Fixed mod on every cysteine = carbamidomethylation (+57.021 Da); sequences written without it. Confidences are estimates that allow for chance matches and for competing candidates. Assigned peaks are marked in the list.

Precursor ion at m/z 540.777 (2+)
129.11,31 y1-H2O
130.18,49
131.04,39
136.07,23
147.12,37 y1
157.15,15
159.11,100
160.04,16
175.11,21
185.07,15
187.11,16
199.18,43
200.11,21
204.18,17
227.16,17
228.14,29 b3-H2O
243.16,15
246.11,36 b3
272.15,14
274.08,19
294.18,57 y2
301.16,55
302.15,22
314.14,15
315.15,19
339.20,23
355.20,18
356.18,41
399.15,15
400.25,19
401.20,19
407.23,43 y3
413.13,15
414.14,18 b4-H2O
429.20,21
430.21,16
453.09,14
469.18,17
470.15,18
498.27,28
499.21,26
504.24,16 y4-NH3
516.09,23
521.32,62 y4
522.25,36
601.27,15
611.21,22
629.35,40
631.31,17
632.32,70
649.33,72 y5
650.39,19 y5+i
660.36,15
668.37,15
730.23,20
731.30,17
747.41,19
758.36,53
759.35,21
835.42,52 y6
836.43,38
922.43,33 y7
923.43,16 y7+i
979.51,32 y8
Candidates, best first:
1. TGSWQNLFK | 99%
Modifications: none; Monoisotopic mass: 1079.5400 Da; Cleavages seen: 8 of 8; From protein: Peptidase M16-like (Tery_2773, Q110W8); Position in protein: 506-514; Taxon: Trichodesmium erythraeum; Stretches of unproven order: none

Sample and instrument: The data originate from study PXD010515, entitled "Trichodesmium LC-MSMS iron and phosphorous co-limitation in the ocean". Taxonomy: Trichodesmium erythraeum IMS101. The sample: strain: IMS101. Protein digestion was performed with trypsin. The mass spectrometer was Orbitrap Fusion. Low-resolution MS/MS; allow 0.5 m/z on fragment masses.